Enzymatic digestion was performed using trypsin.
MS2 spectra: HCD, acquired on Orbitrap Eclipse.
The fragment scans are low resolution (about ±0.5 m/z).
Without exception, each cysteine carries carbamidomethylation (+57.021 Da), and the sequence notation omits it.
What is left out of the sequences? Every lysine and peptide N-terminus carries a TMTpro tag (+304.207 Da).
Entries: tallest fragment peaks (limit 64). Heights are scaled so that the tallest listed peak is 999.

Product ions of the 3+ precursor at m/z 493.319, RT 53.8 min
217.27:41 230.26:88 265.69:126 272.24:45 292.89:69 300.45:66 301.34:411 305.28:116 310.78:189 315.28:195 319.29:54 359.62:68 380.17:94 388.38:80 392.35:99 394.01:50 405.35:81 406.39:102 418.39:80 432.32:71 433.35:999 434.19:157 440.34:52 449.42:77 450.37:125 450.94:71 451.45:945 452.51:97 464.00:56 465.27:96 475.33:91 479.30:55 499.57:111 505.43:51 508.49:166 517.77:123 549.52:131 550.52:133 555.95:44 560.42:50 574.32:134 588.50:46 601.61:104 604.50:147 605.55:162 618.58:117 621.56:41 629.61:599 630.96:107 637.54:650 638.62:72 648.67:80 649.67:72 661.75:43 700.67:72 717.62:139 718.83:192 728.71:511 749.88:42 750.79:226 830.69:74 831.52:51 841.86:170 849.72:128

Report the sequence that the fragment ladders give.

The neutral mass is 1476.935 Da for the 3+ precursor at m/z 493.319.

Starting from water plus a proton (19.018), the y series reads from the C-terminus:
y1 451.45: +432.43 = K(+304.21)
y2 637.54: +186.09 = W
y3 750.79: +113.25 = L/I
y4 849.72: +98.93 = V
The last y ion falls 628.22 short of MH+, which corresponds to an unassigned stretch

b series from the N-terminal end, starting value H+ (1.007):
b1 433.35: +432.34 = Q with the terminal +304.21
b3 629.61: +196.26 = a mass that would fit P + V
b4 728.71: +99.10 = V
b5 841.86: +113.15 = L/I
From: last b ion; to: whole peptide (MH+ - H2O); difference: 618.07 = a mass that would fit K(+304.21) + W

That gives Q<196.26>VLWK; these steps do not settle the rest. I and L are not distinguished.

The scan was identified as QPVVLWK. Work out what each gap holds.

PV accounts for the 196.26 gap (calc. 196.121).
The whole peptide comes to 1476.931 Da, against 1476.935 measured.

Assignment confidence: 95%
Annotated peaks:
451.45	y(1)
637.54	y(2)
750.79	y(3)
849.72	y(4)
433.35	b(1)
629.61	b(3)
728.71	b(4)
841.86	b(5)
405.35	a(1)
601.61	a(3)
434.19	b(1) iso1
452.51	y(1) iso1
638.62	y(2) iso1